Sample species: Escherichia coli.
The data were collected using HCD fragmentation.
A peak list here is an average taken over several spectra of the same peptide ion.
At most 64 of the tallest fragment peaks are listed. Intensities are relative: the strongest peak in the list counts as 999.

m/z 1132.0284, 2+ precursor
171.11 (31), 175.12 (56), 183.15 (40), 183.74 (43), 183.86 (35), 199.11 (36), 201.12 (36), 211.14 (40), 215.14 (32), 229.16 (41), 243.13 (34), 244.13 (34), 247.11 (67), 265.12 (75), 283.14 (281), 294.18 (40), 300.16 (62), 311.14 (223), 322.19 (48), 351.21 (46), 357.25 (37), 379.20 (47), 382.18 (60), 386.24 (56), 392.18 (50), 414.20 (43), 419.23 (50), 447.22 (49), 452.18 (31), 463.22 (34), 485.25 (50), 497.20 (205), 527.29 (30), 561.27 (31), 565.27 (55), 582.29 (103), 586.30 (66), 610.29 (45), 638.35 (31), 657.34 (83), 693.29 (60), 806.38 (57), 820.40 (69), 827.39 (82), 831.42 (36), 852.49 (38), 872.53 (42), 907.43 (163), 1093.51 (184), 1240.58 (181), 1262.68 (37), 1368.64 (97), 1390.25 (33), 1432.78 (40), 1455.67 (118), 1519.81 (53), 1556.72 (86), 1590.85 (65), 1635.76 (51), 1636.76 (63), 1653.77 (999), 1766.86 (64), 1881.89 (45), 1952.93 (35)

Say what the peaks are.
175.12 y1 +R, 322.19 y2 +F, 485.25 y3 +Y, 586.30 y4 +T, 657.34 y5 +A, 820.40 y6 +Y, 907.43 y7 +S, 1093.51 y8 +W, 1240.58 y9 +F, 1368.64 y10 +Q, 1455.67 y11 +S, 1556.72 y12 +T, 1653.77 y13 +P, 827.39 y13(2+), 1766.86 y14 +L, 1881.89 y15 +D, 1952.93 y16 +A, 311.14 b2 +YF, 382.18 b3 +A, 497.20 b4 +D, 610.29 b5 +L, 1635.76 y13-H2O, 1636.76 y13-NH3, 283.14 a2, 582.29 a5, 171.11 int(PT-CO), 183.15 int(LP-CO), 199.11 int(PT), 211.14 int(LP), 247.11 int(TY-H2O), 265.12 int(TY), 300.16 int(ADL), 414.20 int(PTSQ), 447.22 int(FADL), 561.27 int(PTSQF)

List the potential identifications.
{"YFADLPTSQFWSYATYFR": 0.99}